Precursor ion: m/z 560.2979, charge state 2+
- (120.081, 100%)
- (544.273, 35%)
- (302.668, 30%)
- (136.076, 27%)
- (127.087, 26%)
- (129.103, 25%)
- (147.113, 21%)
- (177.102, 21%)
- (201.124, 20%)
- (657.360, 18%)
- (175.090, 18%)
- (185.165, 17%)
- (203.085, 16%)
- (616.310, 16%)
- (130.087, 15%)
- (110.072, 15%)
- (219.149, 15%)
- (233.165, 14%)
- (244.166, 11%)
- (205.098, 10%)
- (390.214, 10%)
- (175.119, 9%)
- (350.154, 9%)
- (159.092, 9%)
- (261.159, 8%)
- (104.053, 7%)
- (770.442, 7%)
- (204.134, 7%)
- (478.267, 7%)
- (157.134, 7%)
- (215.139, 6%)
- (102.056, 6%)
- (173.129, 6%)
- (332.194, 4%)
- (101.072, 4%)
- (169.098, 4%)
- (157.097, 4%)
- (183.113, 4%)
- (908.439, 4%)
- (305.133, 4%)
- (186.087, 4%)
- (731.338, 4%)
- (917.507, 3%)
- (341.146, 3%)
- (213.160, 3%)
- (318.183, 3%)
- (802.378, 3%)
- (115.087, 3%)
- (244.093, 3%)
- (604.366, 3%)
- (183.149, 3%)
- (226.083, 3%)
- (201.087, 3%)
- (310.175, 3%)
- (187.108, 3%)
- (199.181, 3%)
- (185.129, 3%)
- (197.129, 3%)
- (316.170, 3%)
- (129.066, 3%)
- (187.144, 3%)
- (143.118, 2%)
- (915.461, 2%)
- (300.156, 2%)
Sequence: AMFILPDQGK - near certain
Molecular formula: C51H82N12O14S
Calculated monoisotopic mass: 1118.5794 Da
Precursor mass error: +1.6 ppm
Share of listed intensity explained: 45%
Backbone bonds with an ion: 7 of 9
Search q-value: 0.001
Ions assigned:
- (120.081, 100%) (immonium F)
- (544.273, 35%) (y5)
- (302.668, 30%) (n/a)
- (136.076, 27%) (n/a)
- (127.087, 26%) (n/a)
- (129.103, 25%) (y1-H2O)
- (147.113, 21%) (y1)
- (177.102, 21%) (n/a)
- (201.124, 20%) (n/a)
- (657.360, 18%) (y6)
- (175.090, 18%) (a2)
- (185.165, 17%) (n/a)
- (203.085, 16%) (b2)
- (616.310, 16%) (n/a)
- (130.087, 15%) (y1-NH3)
- (110.072, 15%) (n/a)
- (219.149, 15%) (n/a)
- (233.165, 14%) (n/a)
- (244.166, 11%) (n/a)
- (205.098, 10%) (n/a)
- (390.214, 10%) (n/a)
- (175.119, 9%) (n/a)
- (350.154, 9%) (b3)
- (159.092, 9%) (n/a)
- (261.159, 8%) (n/a)
- (104.053, 7%) (immonium M)
- (770.442, 7%) (y7)
- (204.134, 7%) (y2)
- (478.267, 7%) (n/a)
- (157.134, 7%) (n/a)
- (215.139, 6%) (n/a)
- (102.056, 6%) (n/a)
- (173.129, 6%) (n/a)
- (332.194, 4%) (y3)
- (101.072, 4%) (immonium Q)
- (169.098, 4%) (n/a)
- (157.097, 4%) (n/a)
- (183.113, 4%) (n/a)
- (908.439, 4%) (n/a)
- (305.133, 4%) (n/a)
- (186.087, 4%) (n/a)
- (731.338, 4%) (n/a)
- (917.507, 3%) (y8)
- (341.146, 3%) (int PDQ)
- (213.160, 3%) (n/a)
- (318.183, 3%) (n/a)
- (802.378, 3%) (n/a)
- (115.087, 3%) (n/a)
- (244.093, 3%) (n/a)
- (604.366, 3%) (n/a)
- (183.149, 3%) (n/a)
- (226.083, 3%) (n/a)
- (201.087, 3%) (n/a)
- (310.175, 3%) (n/a)
- (187.108, 3%) (y2-NH3)
- (199.181, 3%) (n/a)
- (185.129, 3%) (n/a)
- (197.129, 3%) (n/a)
- (316.170, 3%) (n/a)
- (129.066, 3%) (n/a)
- (187.144, 3%) (n/a)
- (143.118, 2%) (n/a)
- (915.461, 2%) (n/a)
- (300.156, 2%) (n/a)

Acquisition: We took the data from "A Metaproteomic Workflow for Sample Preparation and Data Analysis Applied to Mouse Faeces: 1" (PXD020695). Experimental condition: organism: mouse gut metagenome; material: faeces. Proteins were proteolysed with trypsin. MS2 spectra: HCD, acquired on Q Exactive HF.